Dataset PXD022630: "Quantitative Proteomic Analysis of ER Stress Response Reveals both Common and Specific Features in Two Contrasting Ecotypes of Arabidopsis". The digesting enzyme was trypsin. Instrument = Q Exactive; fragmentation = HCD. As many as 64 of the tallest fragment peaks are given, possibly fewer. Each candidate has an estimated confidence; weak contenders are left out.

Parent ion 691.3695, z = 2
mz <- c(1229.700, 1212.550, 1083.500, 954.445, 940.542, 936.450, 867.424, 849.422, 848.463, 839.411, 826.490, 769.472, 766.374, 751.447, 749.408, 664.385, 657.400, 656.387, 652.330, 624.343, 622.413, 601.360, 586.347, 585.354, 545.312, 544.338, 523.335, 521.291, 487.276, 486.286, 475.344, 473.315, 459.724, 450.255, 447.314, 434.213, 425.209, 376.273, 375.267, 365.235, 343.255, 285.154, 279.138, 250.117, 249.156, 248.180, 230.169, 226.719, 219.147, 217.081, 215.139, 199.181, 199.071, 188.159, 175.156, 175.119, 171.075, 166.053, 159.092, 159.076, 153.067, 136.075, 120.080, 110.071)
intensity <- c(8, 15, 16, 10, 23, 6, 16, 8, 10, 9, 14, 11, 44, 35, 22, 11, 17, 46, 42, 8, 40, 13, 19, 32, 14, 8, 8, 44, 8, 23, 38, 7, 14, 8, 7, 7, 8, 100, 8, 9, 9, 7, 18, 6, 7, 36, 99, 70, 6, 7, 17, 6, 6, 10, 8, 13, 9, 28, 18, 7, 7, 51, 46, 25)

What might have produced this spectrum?
1. (+229.16)-ANAVALGNYLM(+15.99): 0.99

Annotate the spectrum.
Imm-Y 136.075, y1 166.053, y2-CH4SO 215.139, cleaved tag 230.169, y2 279.138, internal NAV 285.154, b3 486.286, b4 585.354, b5 656.387, b5 iso1 657.400, b6-H2O 751.447, b6 769.472, b7 826.490, b8 940.542

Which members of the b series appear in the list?
b3, b4, b5, b6, b7 and b8.

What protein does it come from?
Serine hydroxymethyltransferase 4 (SHM4, O23254), residues 320 to 330; the same sequence is also encoded elsewhere (other genes: 2).

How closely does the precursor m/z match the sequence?
Referenced to the computed m/z of 691.3710, the error is -2.2 ppm.

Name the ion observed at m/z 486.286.
m/z 486.286 is labelled b3, which refers to the first 3 residues (ANA), charge 1+.